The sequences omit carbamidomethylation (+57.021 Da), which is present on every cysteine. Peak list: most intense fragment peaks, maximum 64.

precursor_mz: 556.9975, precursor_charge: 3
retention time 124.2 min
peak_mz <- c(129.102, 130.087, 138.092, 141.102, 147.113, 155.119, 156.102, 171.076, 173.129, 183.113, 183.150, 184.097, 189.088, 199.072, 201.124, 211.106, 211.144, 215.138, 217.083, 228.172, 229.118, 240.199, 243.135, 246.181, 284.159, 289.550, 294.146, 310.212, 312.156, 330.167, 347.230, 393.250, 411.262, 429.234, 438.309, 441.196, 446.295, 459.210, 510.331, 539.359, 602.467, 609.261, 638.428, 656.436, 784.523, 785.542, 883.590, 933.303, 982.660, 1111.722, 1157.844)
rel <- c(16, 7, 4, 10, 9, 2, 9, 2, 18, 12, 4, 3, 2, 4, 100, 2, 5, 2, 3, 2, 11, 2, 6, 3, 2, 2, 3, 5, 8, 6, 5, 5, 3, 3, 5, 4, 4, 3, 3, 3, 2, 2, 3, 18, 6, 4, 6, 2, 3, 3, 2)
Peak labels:
- 147.113: y1
- 246.181: y2
- 347.230: y3
- 446.295: y4
- 656.436: y6
- 784.523: y7
- 883.590: y8
- 982.660: y9
- 1111.722: y10
- 229.118: b2
- 129.102: y1-H2O
- 130.087: y1-NH3
- 228.172: y2-H2O
- 215.138: y4-NH3(2+)
- 638.428: y6-H2O
- 211.106: b2-H2O
- 201.124: a2
- 330.167: a3
- 183.150: PI-CO internal
- 189.088: ES-CO internal
- 199.072: ES-H2O internal
- 211.144: PI internal
- 217.083: ES internal
- 243.135: LE internal
- 310.212: PIV internal
- 411.262: PIVT internal
- 429.234: SIEV internal
- 438.309: VKPI internal
- 459.210: ESIE internal
- 510.331: PIVTV internal
Best match: DLESIEVVKPIVTVK
Estimated probability: 0.99
Monoisotopic mass: 1667.9709 Da
Precursor mass error: -0.2 ppm
Matched intensity: 72%
Protein's organism: Proteus mirabilis
Measured neutral mass: 1667.971 Da

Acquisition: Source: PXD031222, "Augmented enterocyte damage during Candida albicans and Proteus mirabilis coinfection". The study covers Candida albicans and Proteus mirabilis HI4320. Sample details: strain: HI4320; medium: KBM cell culture medium; treatment: none (unconditioned medium); time: 5 h. For digestion, trypsin was used. The data come from Q Exactive HF.